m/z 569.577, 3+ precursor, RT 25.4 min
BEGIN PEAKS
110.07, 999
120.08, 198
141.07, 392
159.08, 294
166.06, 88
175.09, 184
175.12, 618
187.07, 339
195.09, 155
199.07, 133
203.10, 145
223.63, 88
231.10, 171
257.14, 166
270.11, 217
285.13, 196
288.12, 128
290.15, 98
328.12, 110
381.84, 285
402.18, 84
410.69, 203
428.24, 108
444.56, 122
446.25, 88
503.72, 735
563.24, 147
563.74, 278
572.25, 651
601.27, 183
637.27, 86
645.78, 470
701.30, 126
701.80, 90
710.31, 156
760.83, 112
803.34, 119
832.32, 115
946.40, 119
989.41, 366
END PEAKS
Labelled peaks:
  175.12 y1
  290.15 y2
  446.25 y3
  223.63 y3^2+
  410.69 y6^2+
  503.72 y8^2+
  572.25 y9^2+
  645.78 y10^2+
  710.31 y11^2+
  760.83 y12^2+
  187.07 b2
  288.12 b3
  428.24 y3-18
  601.27 y5-17
  803.34 y6-17
  402.18 y6-17^2+
  989.41 y8-17
  563.24 y9-18^2+
  563.74 y9-17^2+
  637.27 y10-17^2+
  701.30 y11-18^2+
  701.80 y11-17^2+
  270.11 b3-18
  159.08 a2
  195.09 internal-HG
  203.10 internal-TE-28
  231.10 internal-TE
  257.14 internal-FH-28
  285.13 internal-FH
  110.07 immonium H
  120.08 immonium F
Potential peptides:
  ADTEFHGEW(+15.99)GDRDR (confidence 75%)

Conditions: The sample was sourced from Haloferax volcanii. Sample details: material: cytoplasmic extract, nickel affinity eluate; extract: His6-tag co-affinity isolation, tryptic digest. The peptides result from digestion with trypsin. The fragmentation method was HCD, and the measurements were made on LTQ Orbitrap Velos.